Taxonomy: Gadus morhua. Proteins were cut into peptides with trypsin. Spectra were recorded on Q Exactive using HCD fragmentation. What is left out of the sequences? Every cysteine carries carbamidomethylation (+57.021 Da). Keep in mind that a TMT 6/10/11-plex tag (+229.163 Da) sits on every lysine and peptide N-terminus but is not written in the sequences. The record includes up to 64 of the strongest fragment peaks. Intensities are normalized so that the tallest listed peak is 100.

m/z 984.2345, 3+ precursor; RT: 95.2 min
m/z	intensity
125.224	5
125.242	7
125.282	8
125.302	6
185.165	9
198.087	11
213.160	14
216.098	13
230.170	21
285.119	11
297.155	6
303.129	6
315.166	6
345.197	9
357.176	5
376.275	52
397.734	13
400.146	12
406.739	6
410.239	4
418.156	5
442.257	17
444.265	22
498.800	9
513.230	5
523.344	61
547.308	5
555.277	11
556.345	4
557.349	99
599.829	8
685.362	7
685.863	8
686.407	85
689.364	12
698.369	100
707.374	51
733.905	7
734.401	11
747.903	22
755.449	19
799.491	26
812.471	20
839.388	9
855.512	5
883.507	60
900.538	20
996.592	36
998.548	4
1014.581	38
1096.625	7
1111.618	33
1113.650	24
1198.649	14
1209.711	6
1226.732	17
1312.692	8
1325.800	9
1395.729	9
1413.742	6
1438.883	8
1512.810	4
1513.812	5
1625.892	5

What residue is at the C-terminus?
Lysine (K).

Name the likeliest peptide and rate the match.
DVLPTGALDSNTVLVLVNTIYFK
Reliability: confident, 99%

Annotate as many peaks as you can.
185.165 VL-CO internal | 198.087 NT-H2O internal | 213.160 VL internal | 216.098 NT internal | 230.170 tag ion | 285.119 SNT-H2O internal | 297.155 NTV-H2O internal | 303.129 SNT internal | 315.166 NTV internal | 345.197 b1 | 357.176 GALD internal | 376.275 y1 | 418.156 DSNT internal | 442.257 y5-NH3^2 | 444.265 b2 | 523.344 y2 | 555.277 PTGALD internal | 557.349 b3 | 686.407 y3 | 755.449 b5 | 799.491 y4 | 812.471 b6 | 855.512 a7 | 883.507 b7 | 900.538 y5 | 996.592 b8 | 1014.581 y6 | 1096.625 y7-NH3 | 1111.618 b9 | 1113.650 y7 | 1198.649 b10 | 1209.711 y8-NH3 | 1226.732 y8 | 1312.692 b11 | 1325.800 y9 | 1395.729 b12-H2O | 1413.742 b12 | 1438.883 y10 | 1512.810 b13 | 1513.812 b13 iso1 | 1625.892 b14

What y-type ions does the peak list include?
y1, y2, y3, y4, y5, y6, y7, y8, y9 and y10.

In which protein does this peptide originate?
Serpin peptidase inhibitor, clade C (antithrombin), member 1 (serpinc1, A0A8C4YVJ7), residues 220 to 242.

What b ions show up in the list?
b1, b2, b3, b5, b6, b7, b8, b9, b10, b11, b12, b13 and b14.

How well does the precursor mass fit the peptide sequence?
Expected m/z 984.2350; deviation -0.5 ppm.